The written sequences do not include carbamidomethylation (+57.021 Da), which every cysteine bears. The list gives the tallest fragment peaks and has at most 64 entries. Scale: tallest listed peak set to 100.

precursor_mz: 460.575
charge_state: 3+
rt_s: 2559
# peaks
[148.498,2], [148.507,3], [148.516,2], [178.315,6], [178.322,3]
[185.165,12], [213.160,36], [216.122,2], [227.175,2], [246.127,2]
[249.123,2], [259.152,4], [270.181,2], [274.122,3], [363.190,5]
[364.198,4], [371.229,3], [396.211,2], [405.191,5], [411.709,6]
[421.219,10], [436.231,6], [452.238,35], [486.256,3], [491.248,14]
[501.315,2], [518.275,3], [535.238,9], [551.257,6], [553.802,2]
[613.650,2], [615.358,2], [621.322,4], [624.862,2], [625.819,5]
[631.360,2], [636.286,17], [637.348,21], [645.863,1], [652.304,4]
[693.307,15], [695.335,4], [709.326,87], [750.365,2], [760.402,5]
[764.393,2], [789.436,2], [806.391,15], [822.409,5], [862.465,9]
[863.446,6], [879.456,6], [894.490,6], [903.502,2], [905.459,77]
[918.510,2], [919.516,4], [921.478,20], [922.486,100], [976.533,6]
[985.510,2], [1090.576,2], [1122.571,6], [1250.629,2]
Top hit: CINLLEQPHAGK
How sure: 0.90
Runners-up: none found
Modified residues: only the fixed ones | Formula: C59H98N18O18S | Share of listed intensity explained: 9% | Bonds covered: 8 of 11 | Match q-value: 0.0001 | Neutral mass: 1378.703 Da
Peaks accounted for: 976.533 (z9), 1122.571 (c9), 863.446 (z8), 760.402 (c6), 405.191 (c3), 625.819 (c11²⁺), 621.322 (z6), 259.152 (z3), 518.275 (c4), 274.122 (b2), 553.802 (y10²⁺), 246.127 (a2), 985.510 (c8), 631.360 (c5), 1250.629 (c11), 750.365 (z7), 396.211 (z4), 1090.576 (z10)
Likely interfering peptide: VLGTDGFGR, charge 2, m/z 461.24; its peaks: 213.160 (b2), 270.181 (b3), 371.229 (b4), 436.231 (y4), 486.256 (b5), 551.257 (y5), 652.304 (y6), 709.326 (y7), 822.409 (y8)

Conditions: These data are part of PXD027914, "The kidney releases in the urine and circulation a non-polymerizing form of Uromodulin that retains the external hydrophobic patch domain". The sample: organism: Homo sapiens; method: Orbitrap Fusion Lumos, trypsin digest, EThcD. Protease used: trypsin. Fragmentation by EThcD.